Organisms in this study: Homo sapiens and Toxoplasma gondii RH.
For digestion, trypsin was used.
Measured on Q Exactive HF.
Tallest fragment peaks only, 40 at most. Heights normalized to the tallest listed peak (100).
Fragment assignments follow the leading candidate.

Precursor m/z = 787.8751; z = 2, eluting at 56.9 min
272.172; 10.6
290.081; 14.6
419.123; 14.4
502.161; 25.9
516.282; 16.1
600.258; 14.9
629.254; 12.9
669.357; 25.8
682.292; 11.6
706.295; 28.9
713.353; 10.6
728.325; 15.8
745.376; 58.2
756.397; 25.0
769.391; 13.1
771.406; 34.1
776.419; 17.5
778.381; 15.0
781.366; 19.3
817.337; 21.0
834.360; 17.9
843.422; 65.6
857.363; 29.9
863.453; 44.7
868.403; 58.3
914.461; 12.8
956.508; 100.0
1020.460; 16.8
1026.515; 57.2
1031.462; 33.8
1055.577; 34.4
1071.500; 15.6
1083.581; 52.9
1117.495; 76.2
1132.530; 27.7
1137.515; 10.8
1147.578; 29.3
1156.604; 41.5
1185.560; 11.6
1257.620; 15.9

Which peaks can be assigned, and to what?
290.081 → b2
419.123 → b3
502.161 → b4-18
669.357 → y7
756.397 → y8
843.422 → y9
956.508 → y10
1055.577 → y11

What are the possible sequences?
C(cam)EETVLSSPADAAPK
P(correct): 99%

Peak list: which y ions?
y7, y8, y9, y10 and y11.

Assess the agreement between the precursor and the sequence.
That is an error of +4.0 ppm, since the calculated m/z is 787.8720.

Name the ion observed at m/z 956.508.
You are looking at y10 at m/z 956.508, which corresponds to the last 10 residues (LSSPADAAPK), charge 1+.

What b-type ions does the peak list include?
b2 and b3.